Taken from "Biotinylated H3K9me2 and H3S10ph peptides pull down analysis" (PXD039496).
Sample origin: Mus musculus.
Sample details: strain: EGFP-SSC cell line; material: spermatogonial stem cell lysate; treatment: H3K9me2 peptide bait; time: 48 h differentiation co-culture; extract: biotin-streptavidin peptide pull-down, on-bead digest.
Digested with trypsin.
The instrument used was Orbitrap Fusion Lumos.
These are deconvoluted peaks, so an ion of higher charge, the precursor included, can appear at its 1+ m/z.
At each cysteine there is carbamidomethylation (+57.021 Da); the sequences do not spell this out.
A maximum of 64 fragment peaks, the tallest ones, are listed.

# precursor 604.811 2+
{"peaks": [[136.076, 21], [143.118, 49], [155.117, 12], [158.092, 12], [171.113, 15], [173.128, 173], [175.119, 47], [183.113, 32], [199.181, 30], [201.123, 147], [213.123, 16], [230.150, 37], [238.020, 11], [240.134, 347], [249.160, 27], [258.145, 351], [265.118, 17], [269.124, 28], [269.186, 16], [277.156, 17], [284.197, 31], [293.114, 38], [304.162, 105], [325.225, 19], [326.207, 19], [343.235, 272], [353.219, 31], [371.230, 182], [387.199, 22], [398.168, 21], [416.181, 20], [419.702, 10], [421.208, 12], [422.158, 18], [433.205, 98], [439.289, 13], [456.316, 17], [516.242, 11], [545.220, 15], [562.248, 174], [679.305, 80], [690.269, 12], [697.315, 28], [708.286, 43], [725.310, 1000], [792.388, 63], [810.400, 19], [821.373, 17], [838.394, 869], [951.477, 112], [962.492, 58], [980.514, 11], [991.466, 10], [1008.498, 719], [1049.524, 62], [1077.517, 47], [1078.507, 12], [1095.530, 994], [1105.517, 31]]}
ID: ISGLYEEIER
Conf.: 98%
PTMs: none; Molecular formula: C53H85N13O19; Theoretical neutral mass: 1207.6085 Da; Matched intensity: 71%; Organism: Mus musculus; Stretches of unproven order: Y5-I8
Peaks accounted for: 136.076 [Y immonium]; 143.118 [int(GL-CO)]; 158.092 [y1-NH3]; 171.113 [int(GL)]; 173.128 [a2]; 175.119 [y1]; 183.113 [b2-H2O]; 201.123 [b2]; 230.150 [a3]; 240.134 [b3-H2O]; 249.160 [int(LY-CO)]; 258.145 [b3]; 265.118 [int(YE-CO)]; 277.156 [int(LY)]; 293.114 [int(YE)]; 304.162 [y2]; 343.235 [a4]; 353.219 [b4-H2O]; 371.230 [b4]; 419.702 [y6++]; 421.208 [int(SGLY)]; 422.158 [int(YEE)]; 821.373 [y6-NH3]; 838.394 [y6]; 951.477 [y7]; 991.466 [y8-NH3]; 1008.498 [y8]; 1077.517 [y9-H2O]; 1078.507 [y9-NH3]; 1095.530 [y9]